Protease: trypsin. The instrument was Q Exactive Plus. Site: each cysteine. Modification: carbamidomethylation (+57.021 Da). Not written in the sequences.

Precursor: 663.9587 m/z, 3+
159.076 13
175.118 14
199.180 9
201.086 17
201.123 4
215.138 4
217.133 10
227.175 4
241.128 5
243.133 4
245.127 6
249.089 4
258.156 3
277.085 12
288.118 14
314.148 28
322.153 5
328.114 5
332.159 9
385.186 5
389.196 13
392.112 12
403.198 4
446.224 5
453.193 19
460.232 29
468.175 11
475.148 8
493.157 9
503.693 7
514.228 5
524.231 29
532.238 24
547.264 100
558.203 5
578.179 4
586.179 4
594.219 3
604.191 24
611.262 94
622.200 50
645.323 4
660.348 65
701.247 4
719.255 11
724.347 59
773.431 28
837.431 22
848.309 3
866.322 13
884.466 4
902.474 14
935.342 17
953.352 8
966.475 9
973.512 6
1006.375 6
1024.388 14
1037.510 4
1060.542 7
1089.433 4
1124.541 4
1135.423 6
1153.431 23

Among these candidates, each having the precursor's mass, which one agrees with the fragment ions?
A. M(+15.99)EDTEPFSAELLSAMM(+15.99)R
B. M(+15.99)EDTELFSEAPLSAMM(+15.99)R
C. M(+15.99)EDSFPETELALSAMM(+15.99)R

A, peptide M(+15.99)EDTEPFSAELLSAMM(+15.99)R.

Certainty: good
Explained peaks: [(547.264, "y(5)-CH4SO"), (611.262, "y(5)"), (660.348, "y(6)-CH4SO"), (724.347, "y(6)"), (622.200, "b(5)"), (460.232, "y(4)-CH4SO"), (524.231, "y(4)"), (773.431, "y(7)-CH4SO"), (314.148, "int PFS-H2O"), (604.191, "b(5)-H2O"), (532.238, "int PFSAE"), (1153.431, "b(10)"), (837.431, "y(7)"), (453.193, "y(3)"), (935.342, "b(8)-H2O"), (201.086, "int AE"), (288.118, "int SAE"), (1024.388, "b(9)"), (175.118, "y(1)"), (902.474, "y(8)-CH4SO"), (866.322, "b(7)"), (389.196, "y(3)-CH4SO"), (159.076, "int SA"), (277.085, "b(2)"), (392.112, "b(3)"), (719.255, "b(6)"), (217.133, "int PF-CO"), (199.180, "int LL-CO"), (493.157, "b(4)"), (966.475, "y(8)"), (332.159, "int PFS"), (953.352, "b(8)"), (475.148, "b(4)-H2O"), (1060.542, "y(10)-CH4SO"), (1006.375, "b(9)-H2O"), (973.512, "y(9)-CH4SO"), (245.127, "int PF"), (1135.423, "b(10)-H2O"), (322.153, "y(2)"), (558.203, "b(5)-CH4SO"), (328.114, "b(3)-CH4SO"), (249.089, "a(2)"), (1037.510, "y(9)"), (227.175, "int LL"), (645.323, "int PFSAEL"), (1124.541, "y(10)"), (215.138, "int EL-CO"), (701.247, "b(6)-H2O"), (1089.433, "b(10)-CH4SO"), (403.198, "int PFSA"), (243.133, "int EL"), (201.123, "int LS"), (848.309, "b(7)-H2O"), (258.156, "y(2)-CH4SO")]